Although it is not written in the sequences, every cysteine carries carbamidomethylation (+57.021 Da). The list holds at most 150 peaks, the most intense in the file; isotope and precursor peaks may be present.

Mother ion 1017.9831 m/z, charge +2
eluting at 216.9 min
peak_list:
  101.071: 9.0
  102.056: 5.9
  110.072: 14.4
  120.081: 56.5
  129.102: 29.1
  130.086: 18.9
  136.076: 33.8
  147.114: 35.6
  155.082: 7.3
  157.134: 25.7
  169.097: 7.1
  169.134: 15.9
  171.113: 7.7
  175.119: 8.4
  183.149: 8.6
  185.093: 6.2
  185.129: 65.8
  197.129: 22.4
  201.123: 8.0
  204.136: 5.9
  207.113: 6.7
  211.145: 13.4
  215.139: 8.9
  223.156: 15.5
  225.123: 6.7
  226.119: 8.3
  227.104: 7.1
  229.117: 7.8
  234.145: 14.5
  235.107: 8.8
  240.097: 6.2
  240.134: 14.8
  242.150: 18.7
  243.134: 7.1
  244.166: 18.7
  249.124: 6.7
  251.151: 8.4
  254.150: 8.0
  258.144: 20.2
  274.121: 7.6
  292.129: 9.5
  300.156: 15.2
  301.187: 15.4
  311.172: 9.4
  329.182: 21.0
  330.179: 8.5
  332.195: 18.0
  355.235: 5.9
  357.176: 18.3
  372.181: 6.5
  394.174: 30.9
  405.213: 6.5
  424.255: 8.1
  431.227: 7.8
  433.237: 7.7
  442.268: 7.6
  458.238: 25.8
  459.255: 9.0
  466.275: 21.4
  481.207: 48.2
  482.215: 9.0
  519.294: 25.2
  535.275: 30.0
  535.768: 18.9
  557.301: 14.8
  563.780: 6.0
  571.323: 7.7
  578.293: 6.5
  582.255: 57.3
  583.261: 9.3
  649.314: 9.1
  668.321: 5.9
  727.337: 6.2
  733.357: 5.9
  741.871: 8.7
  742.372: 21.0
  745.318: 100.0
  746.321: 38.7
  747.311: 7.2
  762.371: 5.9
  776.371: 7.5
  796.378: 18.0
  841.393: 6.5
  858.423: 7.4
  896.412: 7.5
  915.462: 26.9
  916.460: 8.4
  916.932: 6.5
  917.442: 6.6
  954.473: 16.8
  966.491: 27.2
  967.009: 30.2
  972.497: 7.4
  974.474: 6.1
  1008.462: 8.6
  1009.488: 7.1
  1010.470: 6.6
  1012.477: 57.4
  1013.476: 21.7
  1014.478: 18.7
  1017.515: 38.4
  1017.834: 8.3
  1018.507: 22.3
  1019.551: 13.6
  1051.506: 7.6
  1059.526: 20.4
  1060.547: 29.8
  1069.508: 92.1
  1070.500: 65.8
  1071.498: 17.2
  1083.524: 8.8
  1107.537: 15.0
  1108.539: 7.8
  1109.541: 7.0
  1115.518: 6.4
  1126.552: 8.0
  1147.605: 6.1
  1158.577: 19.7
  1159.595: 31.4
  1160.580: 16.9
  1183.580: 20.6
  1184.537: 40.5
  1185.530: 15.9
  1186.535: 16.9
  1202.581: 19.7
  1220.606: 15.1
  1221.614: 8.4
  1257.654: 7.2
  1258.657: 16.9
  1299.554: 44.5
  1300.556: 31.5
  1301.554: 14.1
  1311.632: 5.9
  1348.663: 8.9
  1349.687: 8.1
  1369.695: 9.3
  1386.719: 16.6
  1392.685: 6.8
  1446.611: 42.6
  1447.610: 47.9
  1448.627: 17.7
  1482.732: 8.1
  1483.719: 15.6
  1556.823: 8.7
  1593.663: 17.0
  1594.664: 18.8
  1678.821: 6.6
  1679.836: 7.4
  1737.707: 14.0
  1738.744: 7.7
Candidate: LALGSFFDDGPGIYTSCSK, probability 99%
Formula: C91H135N21O30S
Monoisotopic mass: 2033.9404 Da
Error: +5.5 ppm
Share of listed intensity explained: 46%
Cleavages seen: 14 of 18
Stretches of unproven order: L1-A2, L3-G4, P11-I13
Ions assigned:
y1: 147.114
y2: 234.145
y3: 394.174
y4: 481.207
y5: 582.255
y6: 745.318
y9: 1012.477
y10: 1069.508
y11: 1184.537
y12: 1299.554
y13: 1446.611
b2: 185.129
b4: 355.235
b5: 442.268
y1-H2O: 129.102
y1-NH3: 130.086
y10-H2O: 1051.506
b5-H2O: 424.255
b6-H2O: 571.323
a2: 157.134
GP internal: 155.082
LG internal: 171.113
SF-CO internal: 207.113
SF internal: 235.107
LGS-H2O internal: 240.134
ALG internal: 242.150
LGS internal: 258.144
GSF-H2O internal: 274.121
GSF internal: 292.129
ALGS internal: 329.182
LGSF internal: 405.213
PGIY internal: 431.227
F immonium: 120.081
Y immonium: 136.076
y4 iso1: 482.215
y5 iso1: 583.261
y6 iso1: 746.321
y9 iso1: 1013.476
y9 iso2: 1014.478
y11 iso1: 1185.530
y11 iso2: 1186.535
y12 iso1: 1300.556
y12 iso2: 1301.554
y13 iso1: 1447.610

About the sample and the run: This one is from Homo sapiens. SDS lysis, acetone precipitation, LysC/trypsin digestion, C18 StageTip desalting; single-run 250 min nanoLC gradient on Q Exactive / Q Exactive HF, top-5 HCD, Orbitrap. The sample: material: cell line; strain: SKOV3IP1. For digestion, trypsin was used. Fragmentation = HCD.